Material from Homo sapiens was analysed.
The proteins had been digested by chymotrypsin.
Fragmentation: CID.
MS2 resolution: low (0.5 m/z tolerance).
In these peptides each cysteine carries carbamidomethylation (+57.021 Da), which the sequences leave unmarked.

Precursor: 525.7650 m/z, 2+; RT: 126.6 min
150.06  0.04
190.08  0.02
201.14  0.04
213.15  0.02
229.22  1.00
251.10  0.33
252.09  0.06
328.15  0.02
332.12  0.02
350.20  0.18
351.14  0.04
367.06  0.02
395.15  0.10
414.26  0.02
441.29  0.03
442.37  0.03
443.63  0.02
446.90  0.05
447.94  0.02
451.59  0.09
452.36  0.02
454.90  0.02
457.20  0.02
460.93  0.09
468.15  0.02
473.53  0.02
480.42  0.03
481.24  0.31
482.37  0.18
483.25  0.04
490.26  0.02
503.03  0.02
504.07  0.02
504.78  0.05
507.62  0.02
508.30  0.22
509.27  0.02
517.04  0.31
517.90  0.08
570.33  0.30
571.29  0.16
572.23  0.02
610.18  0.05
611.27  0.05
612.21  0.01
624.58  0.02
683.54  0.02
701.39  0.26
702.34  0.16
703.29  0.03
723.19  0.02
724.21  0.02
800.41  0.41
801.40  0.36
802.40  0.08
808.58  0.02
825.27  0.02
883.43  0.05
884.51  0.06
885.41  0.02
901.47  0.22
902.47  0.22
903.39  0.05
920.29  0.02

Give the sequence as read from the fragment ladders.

The precursor at m/z 525.7650 with charge 2+ has a neutral mass of 1049.515 Da.

y-ion ladder, read starting at the C-terminus, from H2O plus a proton (19.018):
y1 150.06: +131.04 = M
y2 251.10: +101.04 = T
y3 350.20: +99.10 = V
y4 481.24: +131.04 = M
y5 610.18: +128.94 = E
The whole peptide (MH+) lies 440.34 above the last y ion, matching a stretch of undetermined residues

b ions in order from the N-terminus, measured from a proton (1.007):
b2 213.15: +212.14 = a gap that could be D + P, or L/I + V
b3 328.15: +115.00 = D
b4 441.29: +113.14 = L/I
b5 570.33: +129.04 = E
b6 701.39: +131.06 = M
b7 800.41: +99.02 = V
b8 901.47: +101.06 = T
From the last b ion to the whole peptide (MH+ - H2O): 131.04 = M

Sequence with mass gaps: [212.14]DLEMVTM. Leu and Ile weigh the same, so both are written L.

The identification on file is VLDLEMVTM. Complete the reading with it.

212.14 = VL (calculated 212.152)
Peptide mass: 1049.514 Da (calculated).

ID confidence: 0.99
Ion assignments: 150.06 is y1, 213.15 is b2, 251.10 is y2, 328.15 is b3, 350.20 is y3, 351.14 is y3 13C, 441.29 is b4, 481.24 is y4, 517.04 is prec-18^2+, 570.33 is b5, 610.18 is y5, 701.39 is b6, 800.41 is b7, 883.43 is b8-18, 901.47 is b8